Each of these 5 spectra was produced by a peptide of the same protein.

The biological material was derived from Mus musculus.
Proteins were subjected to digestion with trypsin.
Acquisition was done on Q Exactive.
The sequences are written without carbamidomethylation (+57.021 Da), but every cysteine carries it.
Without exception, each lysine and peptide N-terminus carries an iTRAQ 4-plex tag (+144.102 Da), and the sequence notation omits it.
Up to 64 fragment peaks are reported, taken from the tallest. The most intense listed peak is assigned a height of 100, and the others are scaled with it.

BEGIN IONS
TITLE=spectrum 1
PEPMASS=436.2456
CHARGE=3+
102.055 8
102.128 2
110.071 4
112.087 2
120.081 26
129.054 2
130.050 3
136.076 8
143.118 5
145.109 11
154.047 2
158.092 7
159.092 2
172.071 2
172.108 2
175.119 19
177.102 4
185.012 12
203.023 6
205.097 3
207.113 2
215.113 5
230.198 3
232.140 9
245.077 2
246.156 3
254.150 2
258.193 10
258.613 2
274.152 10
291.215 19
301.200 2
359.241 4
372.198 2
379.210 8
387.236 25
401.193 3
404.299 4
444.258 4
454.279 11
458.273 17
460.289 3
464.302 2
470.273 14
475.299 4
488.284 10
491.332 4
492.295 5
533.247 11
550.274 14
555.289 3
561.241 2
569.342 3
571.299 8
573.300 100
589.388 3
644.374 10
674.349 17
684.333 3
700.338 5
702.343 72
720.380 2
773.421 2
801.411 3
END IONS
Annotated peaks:
  102.055 E immonium
  112.087 R-NH3 immonium
  120.081 F immonium
  145.109 whole tag
  158.092 y(1)-NH3
  175.119 y(1)
  215.113 y(2)-NH3
  232.140 y(2)
  246.156 a(1)
  274.152 b(1)
  359.241 a(2)
  379.210 y(3)
  387.236 b(2)
  460.289 a(3)
  470.273 b(3)-H2O
  488.284 b(3)
  533.247 y(5)-NH3
  550.274 y(5)
  569.342 b(4)-H2O
  644.374 b(5)
  720.380 y(7)
Candidate peptides:
1. ELTVGINGFGR - 0.99

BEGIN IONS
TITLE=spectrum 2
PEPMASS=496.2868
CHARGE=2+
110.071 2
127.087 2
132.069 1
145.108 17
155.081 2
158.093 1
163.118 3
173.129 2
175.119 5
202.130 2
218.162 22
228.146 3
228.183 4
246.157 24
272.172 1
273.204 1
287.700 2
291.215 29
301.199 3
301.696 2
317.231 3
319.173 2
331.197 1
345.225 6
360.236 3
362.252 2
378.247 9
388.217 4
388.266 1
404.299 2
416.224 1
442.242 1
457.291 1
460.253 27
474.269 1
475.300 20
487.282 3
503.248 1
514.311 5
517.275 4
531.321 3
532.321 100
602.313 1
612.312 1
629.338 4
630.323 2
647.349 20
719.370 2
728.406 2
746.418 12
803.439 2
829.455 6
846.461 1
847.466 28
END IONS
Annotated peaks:
  127.087 internal-GP-CO
  145.108 whole tag
  155.081 internal-GP
  218.162 a(1)
  246.157 b(1)
  273.204 y(1)-H2O
  291.215 y(1)
  317.231 a(2)
  345.225 b(2)
  360.236 y(2)-H2O
  378.247 y(2)
  442.242 b(3)-H2O
  457.291 y(3)-H2O
  460.253 b(3)
  475.300 y(3)
  487.282 prec-H2O²⁺
  514.311 y(4)-H2O
  517.275 b(4)
  532.321 y(4)
  629.338 y(5)-H2O
  630.323 y(5)-NH3
  647.349 y(5)
  728.406 y(6)-H2O
  746.418 y(6)
Candidate peptides:
1. TVDGPSK - 0.99

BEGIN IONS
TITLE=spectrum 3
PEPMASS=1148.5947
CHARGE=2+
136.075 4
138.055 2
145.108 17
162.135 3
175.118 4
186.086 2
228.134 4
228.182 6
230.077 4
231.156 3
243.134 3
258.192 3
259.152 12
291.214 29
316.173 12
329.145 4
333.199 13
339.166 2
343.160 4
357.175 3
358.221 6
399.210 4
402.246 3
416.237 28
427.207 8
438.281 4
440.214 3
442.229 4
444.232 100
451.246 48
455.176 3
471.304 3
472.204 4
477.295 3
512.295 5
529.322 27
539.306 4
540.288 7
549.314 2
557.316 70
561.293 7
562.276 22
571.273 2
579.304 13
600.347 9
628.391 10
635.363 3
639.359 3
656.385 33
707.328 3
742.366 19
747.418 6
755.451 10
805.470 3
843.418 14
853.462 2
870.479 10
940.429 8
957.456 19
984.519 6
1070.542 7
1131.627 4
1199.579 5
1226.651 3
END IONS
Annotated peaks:
  136.075 Y immonium
  145.108 whole tag
  186.086 internal-GQ
  228.134 internal-NL
  230.077 internal-DN
  231.156 a(1)
  243.134 internal-LE
  259.152 b(1)
  291.214 y(1)
  316.173 b(2)
  329.145 internal-VDN
  339.166 internal-NLE-H2O
  343.160 internal-DNL
  357.175 internal-NLE
  416.237 a(3)
  427.207 b(3)-NH3
  442.229 internal-VDNL
  444.232 b(3)
  451.246 y(2)
  472.204 internal-DNLE
  529.322 a(4)
  539.306 b(4)-H2O
  540.288 b(4)-NH3
  557.316 b(4)
  561.293 y(3)-H2O
  562.276 y(3)-NH3
  579.304 y(3)
  628.391 a(5)
  639.359 b(5)-NH3
  656.385 b(5)
  742.366 y(4)
  755.451 b(6)
  843.418 y(5)
  870.479 b(7)
  940.429 y(6)-NH3
  957.456 y(6)
  984.519 b(8)
  1070.542 y(7)
  1199.579 y(8)
  1226.651 b(10)
Candidate peptides:
1. NGQLVVDNLEINTYQCK - 0.99

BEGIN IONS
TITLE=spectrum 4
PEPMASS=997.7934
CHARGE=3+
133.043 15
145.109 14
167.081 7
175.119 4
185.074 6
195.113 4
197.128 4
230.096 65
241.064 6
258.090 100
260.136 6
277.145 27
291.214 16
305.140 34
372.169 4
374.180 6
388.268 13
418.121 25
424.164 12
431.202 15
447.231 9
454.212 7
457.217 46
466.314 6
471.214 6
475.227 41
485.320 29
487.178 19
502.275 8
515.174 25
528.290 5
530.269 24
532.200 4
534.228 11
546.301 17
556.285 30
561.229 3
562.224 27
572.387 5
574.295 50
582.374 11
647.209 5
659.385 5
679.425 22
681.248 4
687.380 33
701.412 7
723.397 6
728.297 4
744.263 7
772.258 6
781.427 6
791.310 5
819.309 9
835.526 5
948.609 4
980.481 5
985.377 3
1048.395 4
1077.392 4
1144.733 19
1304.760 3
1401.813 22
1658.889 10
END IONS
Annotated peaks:
  133.043 C(cam) immonium
  145.109 whole tag
  277.145 a(1)
  291.214 y(1)
  305.140 b(1)
  388.268 y(2)
  418.121 internal-CPC
  454.212 internal-PCPV
  466.314 internal-PVIR
  485.320 y(3)
  515.174 internal-PCPC
  534.228 a(3)
  562.224 b(3)
  582.374 y(4)
  679.425 y(5)
  701.412 y(11)²⁺
  723.397 internal-PCPVIR
  772.258 internal-PCPCPC
  781.427 y(12)²⁺
  791.310 a(5)
  819.309 b(5)
  835.526 y(6)
  948.609 y(7)
  1144.733 y(9)
  1304.760 y(10)
  1401.813 y(11)
  1658.889 y(13)
Candidate peptides:
1. CPCPCPCPCPCPCPVIRPPPPK - 0.99

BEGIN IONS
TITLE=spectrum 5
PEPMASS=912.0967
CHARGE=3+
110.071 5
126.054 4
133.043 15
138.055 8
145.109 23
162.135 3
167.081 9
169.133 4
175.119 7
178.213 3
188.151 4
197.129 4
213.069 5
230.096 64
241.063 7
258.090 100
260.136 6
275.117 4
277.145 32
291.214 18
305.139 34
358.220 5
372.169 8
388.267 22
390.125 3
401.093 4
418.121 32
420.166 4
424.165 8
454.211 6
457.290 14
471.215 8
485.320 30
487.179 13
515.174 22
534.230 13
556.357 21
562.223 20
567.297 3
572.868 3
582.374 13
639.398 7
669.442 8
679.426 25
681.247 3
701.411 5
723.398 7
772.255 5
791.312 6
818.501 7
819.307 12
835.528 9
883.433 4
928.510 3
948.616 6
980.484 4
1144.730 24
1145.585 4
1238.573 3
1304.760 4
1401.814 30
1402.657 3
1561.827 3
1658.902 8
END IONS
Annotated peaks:
  133.043 C(cam) immonium
  145.109 whole tag
  277.145 a(1)
  291.214 y(1)
  305.139 b(1)
  388.267 y(2)
  418.121 internal-CPC
  454.211 internal-PCPV
  485.320 y(3)
  515.174 internal-PCPC
  534.230 a(3)
  562.223 b(3)
  567.297 internal-PCPVI
  572.868 y(9)²⁺
  582.374 y(4)
  679.426 y(5)
  701.411 y(11)²⁺
  723.398 internal-PCPVIR
  772.255 internal-PCPCPC
  791.312 a(5)
  818.501 y(6)-NH3
  819.307 b(5)
  835.528 y(6)
  948.616 y(7)
  1144.730 y(9)
  1304.760 y(10)
  1401.814 y(11)
  1658.902 y(13)
Candidate peptides:
1. CPCPCPCPCPCPVIRPPPPK - 0.99

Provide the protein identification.
Glyceraldehyde-3-phosphate dehydrogenase, testis-specific (Gapdhs, Q64467).

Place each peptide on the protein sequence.
CPCPCPCPCPCPCPVIRPPPPK (21-42), CPCPCPCPCPCPVIRPPPPK (23-42), ELTVGINGFGR (107-117), NGQLVVDNLEINTYQCK (167-183), TVDGPSK (291-297).

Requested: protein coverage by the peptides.
57 of 440 amino acid residues (13%).